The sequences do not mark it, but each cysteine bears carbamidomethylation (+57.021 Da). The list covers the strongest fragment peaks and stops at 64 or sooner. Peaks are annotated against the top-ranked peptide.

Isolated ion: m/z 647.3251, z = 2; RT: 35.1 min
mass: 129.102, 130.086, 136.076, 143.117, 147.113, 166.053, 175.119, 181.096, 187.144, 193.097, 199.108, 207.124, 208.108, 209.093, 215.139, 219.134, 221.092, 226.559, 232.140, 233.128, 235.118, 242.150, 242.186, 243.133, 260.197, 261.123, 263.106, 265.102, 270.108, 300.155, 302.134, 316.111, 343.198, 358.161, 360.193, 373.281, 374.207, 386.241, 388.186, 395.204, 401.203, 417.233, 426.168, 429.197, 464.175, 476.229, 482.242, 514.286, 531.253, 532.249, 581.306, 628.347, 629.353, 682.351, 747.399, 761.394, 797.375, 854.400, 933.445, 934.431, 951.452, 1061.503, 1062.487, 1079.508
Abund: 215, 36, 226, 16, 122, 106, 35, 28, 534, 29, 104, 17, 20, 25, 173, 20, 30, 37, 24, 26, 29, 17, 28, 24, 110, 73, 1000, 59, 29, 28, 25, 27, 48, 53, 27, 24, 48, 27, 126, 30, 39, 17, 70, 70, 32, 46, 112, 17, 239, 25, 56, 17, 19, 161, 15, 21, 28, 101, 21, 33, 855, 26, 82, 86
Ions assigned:
ion	m/z
y1 +R	175.12
y2 +G	232.14
y3 +Y	395.20
y5 +VS	581.31
y6 +T	682.35
y7 +D	797.38
y8 +G	854.40
y9 +P	951.45
y9++	476.23
y10 +Q	1079.51
b2 +TI	215.14
b3 +Q	343.20
y9-H2O	933.45
y9-NH3	934.43
y10-H2O	1061.50
y10-NH3	1062.49
y10-H2O++	531.25
a2	187.14
YG-CO internal	193.10
YG internal	221.09
IQ internal	242.15
PGD internal	270.11
imm. Y	136.08
Candidate: TIQPGDTVSYGR 0.99
Theoretical neutral mass: 1292.6361 Da; Precursor error: -0.3 ppm; Species: Fervidobacterium pennivorans; Neutral mass: 1292.636 Da

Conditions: Taxonomy: Fervidobacterium pennivorans DSM 9078. Sample conditions: strain: DSM 9078; genome: CP003260. Proteins were proteolysed with trypsin. Analysis was carried out on Orbitrap Exploris 480.